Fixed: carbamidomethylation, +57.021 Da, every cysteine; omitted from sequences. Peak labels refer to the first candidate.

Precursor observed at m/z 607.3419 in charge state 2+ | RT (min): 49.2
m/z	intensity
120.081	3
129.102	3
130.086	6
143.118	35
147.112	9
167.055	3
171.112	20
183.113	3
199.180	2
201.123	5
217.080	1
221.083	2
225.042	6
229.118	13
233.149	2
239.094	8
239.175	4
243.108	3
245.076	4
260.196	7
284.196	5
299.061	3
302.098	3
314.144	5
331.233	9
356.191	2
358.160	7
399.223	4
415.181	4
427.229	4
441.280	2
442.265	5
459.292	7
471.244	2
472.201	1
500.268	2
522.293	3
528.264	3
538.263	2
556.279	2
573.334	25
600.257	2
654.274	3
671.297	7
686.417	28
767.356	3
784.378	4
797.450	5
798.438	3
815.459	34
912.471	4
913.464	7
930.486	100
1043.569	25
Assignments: 129.102 -> y1-H2O, 130.086 -> y1-NH3, 143.118 -> a2, 147.112 -> y1, 171.112 -> b2, 201.123 -> int. ID-CO, 217.080 -> int. DE-CO, 229.118 -> int. ID, 243.108 -> int. NQ, 245.076 -> int. DE, 260.196 -> y2, 284.196 -> b3, 314.144 -> int. NQA, 331.233 -> y3, 356.191 -> int. LNQ, 358.160 -> int. IDE, 399.223 -> b4, 427.229 -> int. LNQA, 441.280 -> y4-H2O, 442.265 -> y4-NH3, 459.292 -> y4, 471.244 -> int. LIDE, 472.201 -> int. DELN, 500.268 -> a5, 522.293 -> y9(2+), 528.264 -> b5, 573.334 -> y5, 686.417 -> y6, 797.450 -> y7-H2O, 798.438 -> y7-NH3, 815.459 -> y7, 912.471 -> y8-H2O, 913.464 -> y8-NH3, 930.486 -> y8, 1043.569 -> y9
Proposed peptide: GLIDELNQALK 99%
PTMs: none
Elemental formula: C53H92N14O18
Precursor mass error: -1.8 ppm
Matched intensity: 86%
Protein: Enoyl-CoA hydratase, mitochondrial (ECHS1, P30084)

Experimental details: organism=Homo sapiens. Method used for fragmentation: HCD.